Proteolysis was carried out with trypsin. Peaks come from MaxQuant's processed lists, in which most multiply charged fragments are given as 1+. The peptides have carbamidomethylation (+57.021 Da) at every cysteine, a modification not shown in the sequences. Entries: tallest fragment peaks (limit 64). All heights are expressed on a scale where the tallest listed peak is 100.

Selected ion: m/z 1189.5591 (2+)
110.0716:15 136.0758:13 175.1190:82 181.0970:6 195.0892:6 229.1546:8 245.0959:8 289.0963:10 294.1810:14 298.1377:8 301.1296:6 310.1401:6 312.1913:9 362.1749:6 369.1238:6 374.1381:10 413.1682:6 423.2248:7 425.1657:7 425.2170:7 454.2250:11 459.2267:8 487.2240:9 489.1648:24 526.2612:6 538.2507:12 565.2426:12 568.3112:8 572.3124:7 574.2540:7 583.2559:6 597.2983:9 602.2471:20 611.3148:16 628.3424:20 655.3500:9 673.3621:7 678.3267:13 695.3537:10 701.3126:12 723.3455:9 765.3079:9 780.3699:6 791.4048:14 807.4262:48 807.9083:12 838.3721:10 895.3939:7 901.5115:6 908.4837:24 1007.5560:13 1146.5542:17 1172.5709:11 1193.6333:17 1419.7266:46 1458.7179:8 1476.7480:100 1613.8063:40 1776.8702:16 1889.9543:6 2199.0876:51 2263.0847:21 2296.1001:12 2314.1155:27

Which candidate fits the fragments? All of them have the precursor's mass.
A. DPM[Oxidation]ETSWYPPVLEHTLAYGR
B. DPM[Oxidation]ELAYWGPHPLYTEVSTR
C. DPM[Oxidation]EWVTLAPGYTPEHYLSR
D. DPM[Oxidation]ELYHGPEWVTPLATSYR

D

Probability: 0.99
Annotation: 110.0716 = imm. H, 136.0758 = imm. Y, 175.1190 = y1, 195.0892 = internal HG, 245.0959 = internal PM[Oxidation], 294.1810 = internal TPL-H2O, 301.1296 = internal YH, 312.1913 = internal TPL, 374.1381 = internal PM[Oxidation]E, 425.1657 = b4-CH4SO, 425.2170 = y3, 487.2240 = internal PM[Oxidation]EL, 489.1648 = b4, 526.2612 = y4, 538.2507 = b5-CH4SO, 574.2540 = a5, 597.2983 = y5, 602.2471 = b5, 701.3126 = b6-CH4SO, 765.3079 = b6, 838.3721 = b7-CH4SO, 895.3939 = b8-CH4SO, 908.4837 = y8, 1007.5560 = y9, 1193.6333 = y10, 1419.7266 = y12, 1476.7480 = y13, 1613.8063 = y14, 1776.8702 = y15, 1889.9543 = y16, 2199.0876 = y19-CH4SO, 2263.0847 = y19